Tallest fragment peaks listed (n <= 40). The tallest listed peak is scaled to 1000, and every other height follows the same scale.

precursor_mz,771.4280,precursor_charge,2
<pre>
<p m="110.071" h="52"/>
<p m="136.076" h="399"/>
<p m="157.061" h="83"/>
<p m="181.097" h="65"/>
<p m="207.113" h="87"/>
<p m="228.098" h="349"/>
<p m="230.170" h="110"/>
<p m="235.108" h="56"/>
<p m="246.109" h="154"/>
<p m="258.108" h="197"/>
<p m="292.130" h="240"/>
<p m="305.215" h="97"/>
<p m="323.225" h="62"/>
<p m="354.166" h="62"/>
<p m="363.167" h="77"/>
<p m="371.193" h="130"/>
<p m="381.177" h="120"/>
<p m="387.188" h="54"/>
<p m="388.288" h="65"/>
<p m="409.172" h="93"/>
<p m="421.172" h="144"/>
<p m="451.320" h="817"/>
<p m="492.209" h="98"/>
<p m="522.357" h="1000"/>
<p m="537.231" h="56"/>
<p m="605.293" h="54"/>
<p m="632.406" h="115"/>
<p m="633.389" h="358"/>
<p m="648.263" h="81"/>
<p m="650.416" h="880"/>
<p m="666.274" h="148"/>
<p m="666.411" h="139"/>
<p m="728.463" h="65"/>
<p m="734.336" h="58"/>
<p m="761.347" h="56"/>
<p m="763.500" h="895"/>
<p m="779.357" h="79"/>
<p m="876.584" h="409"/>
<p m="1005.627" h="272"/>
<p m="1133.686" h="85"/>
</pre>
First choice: SSAYQELLQAK[TMTpro] (prob. 99%)
Modifications: a TMTpro tag on K11 | Theoretical neutral mass: 1540.8422 Da | Mass error: -0.5 ppm | Explained intensity: 91% | From protein: Regulator of G-protein signaling 7 (Rgs7, P49803) | Organism: Rattus norvegicus | Precursor neutral mass: 1540.841 Da | Stretches of unproven order: S1-A3
Identified fragments:
* 136.076 = imm(Y)
* 157.061 = b(2)-H2O
* 207.113 = int. AY-CO
* 228.098 = b(3)-H2O
* 235.108 = int. AY
* 246.109 = b(3)
* 258.108 = int. QE
* 292.130 = int. YQ
* 305.215 = intact tag
* 363.167 = int. AYQ
* 371.193 = int. QEL
* 381.177 = a(4)
* 409.172 = b(4)
* 421.172 = int. YQE
* 451.320 = y(1)
* 492.209 = int. AYQE
* 522.357 = y(2)
* 537.231 = b(5)
* 632.406 = y(3)-H2O
* 633.389 = y(3)-NH3
* 648.263 = b(6)-H2O
* 650.416 = y(3)
* 666.274 = b(6)
* 761.347 = b(7)-H2O
* 763.500 = y(4)
* 779.357 = b(7)
* 876.584 = y(5)
* 1005.627 = y(6)
* 1133.686 = y(7)

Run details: Taxonomy: Rattus norvegicus. Proteolysis was carried out with trypsin. Which instrument? Q Exactive HF.